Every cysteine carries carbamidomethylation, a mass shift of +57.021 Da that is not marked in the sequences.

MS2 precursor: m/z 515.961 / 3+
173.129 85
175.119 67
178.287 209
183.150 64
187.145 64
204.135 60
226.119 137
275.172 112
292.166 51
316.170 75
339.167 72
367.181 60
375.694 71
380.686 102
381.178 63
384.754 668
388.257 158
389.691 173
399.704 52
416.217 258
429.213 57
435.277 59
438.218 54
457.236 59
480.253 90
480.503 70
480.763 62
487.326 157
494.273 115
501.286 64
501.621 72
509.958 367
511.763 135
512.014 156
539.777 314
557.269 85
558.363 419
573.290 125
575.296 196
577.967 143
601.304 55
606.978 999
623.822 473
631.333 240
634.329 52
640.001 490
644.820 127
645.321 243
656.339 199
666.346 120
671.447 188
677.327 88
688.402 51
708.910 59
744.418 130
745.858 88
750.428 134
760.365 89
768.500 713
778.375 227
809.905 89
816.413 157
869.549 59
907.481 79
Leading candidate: YKQEQTPLAVIAGK (confident)
Monoisotopic mass: 1544.8562 Da
Cleavages seen: 9 of 13
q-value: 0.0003
From protein: Aconitate hydratase A (acnA, P25516)
Measured neutral mass: 1544.861 Da
Explained peaks:
173.129 85 n/a
175.119 67 n/a
178.287 209 n/a
183.150 64 n/a
187.145 64 n/a
204.135 60 y(2)
226.119 137 n/a
275.172 112 y(3)
292.166 51 b(2)
316.170 75 n/a
339.167 72 b(5)(2+)
367.181 60 n/a
375.694 71 n/a
380.686 102 b(6)-H2O(2+)
381.178 63 b(6)-NH3(2+)
384.754 668 y(8)(2+)
388.257 158 y(4)
389.691 173 b(6)(2+)
399.704 52 n/a
416.217 258 n/a
429.213 57 b(7)-H2O(2+)
435.277 59 y(9)(2+)
438.218 54 b(7)(2+)
457.236 59 n/a
480.253 90 n/a
480.503 70 n/a
480.763 62 n/a
487.326 157 y(5)
494.273 115 n/a
501.286 64 n/a
501.621 72 n/a
509.958 367 parent-H2O(3+)
511.763 135 n/a
512.014 156 n/a
539.777 314 n/a
557.269 85 n/a
558.363 419 y(6)
573.290 125 n/a
575.296 196 n/a
577.967 143 n/a
601.304 55 n/a
606.978 999 n/a
623.822 473 n/a
631.333 240 n/a
634.329 52 n/a
640.001 490 n/a
644.820 127 n/a
645.321 243 n/a
656.339 199 n/a
666.346 120 n/a
671.447 188 y(7)
677.327 88 b(5)
688.402 51 n/a
708.910 59 n/a
744.418 130 n/a
745.858 88 n/a
750.428 134 n/a
760.365 89 b(6)-H2O
768.500 713 y(8)
778.375 227 b(6)
809.905 89 n/a
816.413 157 n/a
869.549 59 y(9)
907.481 79 n/a
Probably co-isolated: GSVSLKEDPAGNYIHYGVR, 4+, precursor 516.27. Ions: y(1) 175.119, y(4) 494.273, y(5) 631.333, y(6) 744.418, b(8) 816.413, y(7) 907.481

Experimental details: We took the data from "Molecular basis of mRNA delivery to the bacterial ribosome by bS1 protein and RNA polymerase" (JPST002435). The biological material was derived from Escherichia coli. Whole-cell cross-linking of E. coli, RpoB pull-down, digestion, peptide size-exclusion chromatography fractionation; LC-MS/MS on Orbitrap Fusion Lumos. The proteins underwent trypsin digestion. MS instrument: Orbitrap Fusion Lumos | fragmentation: HCD.